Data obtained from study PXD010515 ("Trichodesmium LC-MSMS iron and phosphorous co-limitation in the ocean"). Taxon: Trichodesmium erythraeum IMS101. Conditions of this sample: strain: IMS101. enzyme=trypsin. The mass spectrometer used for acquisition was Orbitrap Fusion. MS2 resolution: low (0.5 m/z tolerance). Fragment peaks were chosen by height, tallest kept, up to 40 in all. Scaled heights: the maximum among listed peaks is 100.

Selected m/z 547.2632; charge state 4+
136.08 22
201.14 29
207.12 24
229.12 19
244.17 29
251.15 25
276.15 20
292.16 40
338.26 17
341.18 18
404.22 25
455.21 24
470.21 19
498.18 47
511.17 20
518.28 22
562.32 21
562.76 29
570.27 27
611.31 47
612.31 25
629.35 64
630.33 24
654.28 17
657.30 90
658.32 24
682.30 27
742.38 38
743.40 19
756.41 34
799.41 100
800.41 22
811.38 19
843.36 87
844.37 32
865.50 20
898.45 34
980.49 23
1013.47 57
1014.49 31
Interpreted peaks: 341.18 -> y3+ +GHK, 455.21 -> y4+ +N, 570.27 -> y5+ +D, 657.30 -> y6+ +S, 756.41 -> y7+ +V, 843.36 -> y8+ +S, 1013.47 -> y10+ +GL, 251.15 -> b2+ +LH, 338.26 -> b3+ +S, 498.18 -> b4+ +C(cam), 611.31 -> b5+ +I, 682.30 -> b6+ +A, 811.38 -> b7+ +E, 898.45 -> b8+ +S, 562.32 -> y11-H2O++, 470.21 -> a4+, 612.31 -> b5+ isotope, 658.32 -> y6+ isotope, 844.37 -> y8+ isotope, 1014.49 -> y10+ isotope
Putative IDs:
#1 LHSC(cam)IAESFQGLSVSDNGHK (99%)
PTMs: carbamidomethylation on C4
Molecular formula: C92H144N28O32S
Monoisotopic mass: 2185.0222 Da
Error: +0.7 ppm
Intensity explained: 54%
Bonds covered: 14 of 19
Source protein: DUF1868 domain-containing protein (Tery_0211, Q119X4)
Position in protein: 107-126
Species: Trichodesmium erythraeum
Residues whose order the peaks leave open: L1-H2, F9-Q10, G11-L12, G18-K20